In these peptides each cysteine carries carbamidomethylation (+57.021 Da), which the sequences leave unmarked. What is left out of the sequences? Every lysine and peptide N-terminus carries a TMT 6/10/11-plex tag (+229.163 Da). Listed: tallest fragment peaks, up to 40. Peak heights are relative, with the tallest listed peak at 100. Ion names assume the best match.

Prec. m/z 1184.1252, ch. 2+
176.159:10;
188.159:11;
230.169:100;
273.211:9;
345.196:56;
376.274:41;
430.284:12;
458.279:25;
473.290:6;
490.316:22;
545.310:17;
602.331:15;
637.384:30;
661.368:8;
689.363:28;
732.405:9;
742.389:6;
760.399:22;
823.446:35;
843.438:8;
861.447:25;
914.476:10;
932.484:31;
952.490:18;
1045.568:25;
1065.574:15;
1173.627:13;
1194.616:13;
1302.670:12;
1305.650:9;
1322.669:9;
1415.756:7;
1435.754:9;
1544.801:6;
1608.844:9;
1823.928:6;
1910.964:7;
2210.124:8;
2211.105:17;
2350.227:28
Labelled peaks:
376.274 → y1 +K
490.316 → y2 +N
637.384 → y3 +F
823.446 → y5 +GE
952.490 → y6 +E
1065.574 → y7 +L
1194.616 → y8 +E
1322.669 → y9 +Q
1435.754 → y10 +L
345.196 → b1 +D
458.279 → b2 +L
545.310 → b3 +S
602.331 → b4 +G
689.363 → b5 +S
760.399 → b6 +A
861.447 → b7 +T
932.484 → b8 +A
1045.568 → b9 +L
1173.627 → b10 +Q
1302.670 → b11 +E
1415.756 → b12 +L
1544.801 → b13 +E
473.290 → y2-NH3
1305.650 → y9-NH3
742.389 → b6-H2O
843.438 → b7-H2O
914.476 → b8-H2O
430.284 → a2
661.368 → a5
732.405 → a6
230.169 → cleaved tag
Suggested sequence: DLSGSATALQELEGEFNK
Probability correct: 0.99
Modified residues: only the fixed ones
Elemental formula: C97[13C]8H169N23[15N]2O36
Precursor mass error: -0.5 ppm
Matched intensity: 86%
Species: Nematostella vectensis
Observed mass: 2366.236 Da
Order not shown by the fragments: G14-E15

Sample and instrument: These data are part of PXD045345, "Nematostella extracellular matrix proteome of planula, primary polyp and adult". This one is from Nematostella vectensis. Proteins were digested with trypsin. Spectra were acquired on Q Exactive.